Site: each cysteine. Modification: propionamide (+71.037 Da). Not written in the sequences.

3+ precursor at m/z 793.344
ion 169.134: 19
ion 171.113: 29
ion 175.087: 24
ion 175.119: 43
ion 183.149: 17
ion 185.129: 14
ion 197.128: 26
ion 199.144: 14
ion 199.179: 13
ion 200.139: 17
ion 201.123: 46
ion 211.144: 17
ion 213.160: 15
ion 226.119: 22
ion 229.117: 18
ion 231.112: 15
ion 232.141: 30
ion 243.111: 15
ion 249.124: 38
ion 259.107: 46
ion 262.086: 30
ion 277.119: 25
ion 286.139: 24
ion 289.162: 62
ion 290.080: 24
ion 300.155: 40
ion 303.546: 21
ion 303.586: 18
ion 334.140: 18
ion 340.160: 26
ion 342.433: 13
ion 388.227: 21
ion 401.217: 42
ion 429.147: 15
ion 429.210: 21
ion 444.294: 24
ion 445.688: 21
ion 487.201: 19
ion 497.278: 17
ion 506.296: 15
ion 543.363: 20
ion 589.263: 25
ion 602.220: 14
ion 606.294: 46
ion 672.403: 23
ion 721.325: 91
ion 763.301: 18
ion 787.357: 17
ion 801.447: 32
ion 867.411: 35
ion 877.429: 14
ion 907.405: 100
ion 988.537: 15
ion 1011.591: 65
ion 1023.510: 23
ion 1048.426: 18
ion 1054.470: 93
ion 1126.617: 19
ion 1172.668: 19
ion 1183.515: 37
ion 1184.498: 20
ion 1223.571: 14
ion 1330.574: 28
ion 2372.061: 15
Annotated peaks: y1 +R (175.119), y2 +G (232.141), y3 +G (289.162), y4 +V (388.227), y5 +W[Dioxidation] (606.294), y6 +D (721.325), y7 +W (907.405), y8 +F (1054.470), y9 +E (1183.515), y10 +F (1330.574), b2 +EF (277.119), b3 +G (334.140), b7 (787.357), b9 +NM[Oxidation] (1048.426), y7-NH3^2 (445.688), b2-H2O (259.107), b4-H2O (429.210), a2 (249.124), int. GI (171.113), int. ID-CO (201.123), int. PQ (226.119), int. ID (229.117), int. NM[Oxidation] (262.086), int. GID (286.139), int. PQN (340.160), int. PQNM[Oxidation]FE (763.301)
Putative peptide: EFGIDPQNM[Oxidation]FEFWDW[Dioxidation]VGGR (90%)
Cleavages seen: 13 of 18
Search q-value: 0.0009
From protein: Glucose-6-phosphate isomerase (GPI, Q3ZBD7)
Position in protein: 255-273
Protein's organism: Bos taurus
Stretches of unproven order: E1-F2, I4-Q7, N8-M9

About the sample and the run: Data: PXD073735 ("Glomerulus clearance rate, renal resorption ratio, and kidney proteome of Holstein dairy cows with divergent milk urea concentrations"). The origin of the sample is Bos taurus. Sample conditions: strain: German Holstein; material: kidney cortex and medulla; medium: total mixed ration, 15% crude protein. The proteins were cleaved with trypsin. What were the spectra measured on? Q Exactive HF.